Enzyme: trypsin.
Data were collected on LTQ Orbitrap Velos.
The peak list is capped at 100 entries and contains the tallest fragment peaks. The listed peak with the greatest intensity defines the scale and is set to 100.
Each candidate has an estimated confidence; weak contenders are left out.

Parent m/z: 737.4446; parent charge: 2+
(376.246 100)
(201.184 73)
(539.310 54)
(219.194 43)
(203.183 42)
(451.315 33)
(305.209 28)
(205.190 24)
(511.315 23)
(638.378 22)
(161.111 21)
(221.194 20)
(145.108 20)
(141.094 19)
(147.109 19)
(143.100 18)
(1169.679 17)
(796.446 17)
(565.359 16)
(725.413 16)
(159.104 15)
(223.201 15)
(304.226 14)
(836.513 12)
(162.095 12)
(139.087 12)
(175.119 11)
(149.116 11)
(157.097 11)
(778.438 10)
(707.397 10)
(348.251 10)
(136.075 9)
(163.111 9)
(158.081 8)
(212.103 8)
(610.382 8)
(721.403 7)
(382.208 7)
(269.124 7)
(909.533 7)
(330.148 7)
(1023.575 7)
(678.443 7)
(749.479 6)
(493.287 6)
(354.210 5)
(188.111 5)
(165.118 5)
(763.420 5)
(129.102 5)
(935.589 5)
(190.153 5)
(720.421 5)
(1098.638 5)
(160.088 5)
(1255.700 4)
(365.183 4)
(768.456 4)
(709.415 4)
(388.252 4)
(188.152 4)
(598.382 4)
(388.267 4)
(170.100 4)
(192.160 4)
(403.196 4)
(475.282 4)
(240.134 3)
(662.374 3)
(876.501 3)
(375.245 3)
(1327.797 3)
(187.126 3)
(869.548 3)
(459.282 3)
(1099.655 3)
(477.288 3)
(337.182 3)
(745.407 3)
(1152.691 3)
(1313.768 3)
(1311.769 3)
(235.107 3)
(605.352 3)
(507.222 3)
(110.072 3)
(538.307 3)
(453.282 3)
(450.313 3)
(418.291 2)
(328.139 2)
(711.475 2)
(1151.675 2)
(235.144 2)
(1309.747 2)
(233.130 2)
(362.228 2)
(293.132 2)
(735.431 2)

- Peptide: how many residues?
  Residues: 8.

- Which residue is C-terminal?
  The residue is lysine (K).

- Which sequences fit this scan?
  [iTRAQ8plex]-AYVSALNK[iTRAQ8plex] (99%)

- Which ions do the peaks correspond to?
  376.246 → b1
539.310 → b2
451.315 → y1
305.209 → intact tag
511.315 → a2
638.378 → b3
796.446 → b5
565.359 → y2
725.413 → b4
836.513 → y5
778.438 → b5-H2O
707.397 → b4-H2O
348.251 → a1
136.075 → Imm-Y
610.382 → a3
909.533 → b6
1023.575 → b7
678.443 → y3
749.479 → y4
935.589 → y6
1098.638 → y7
768.456 → a5
375.245 → y4(2+)
459.282 → y6-H2O(2+)

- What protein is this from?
  2-isopropylmalate synthase (PTTT1_LOCUS46617, A0A8J9SG73), residues 618 to 625.

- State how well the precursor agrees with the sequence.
  Referenced to the computed m/z of 737.4479, the error is -4.5 ppm.

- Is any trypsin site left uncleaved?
  Zero missed sites.

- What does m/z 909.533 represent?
  The m/z 909.533 peak is b6, meaning the first 6 residues (AYVSAL), charge 1+.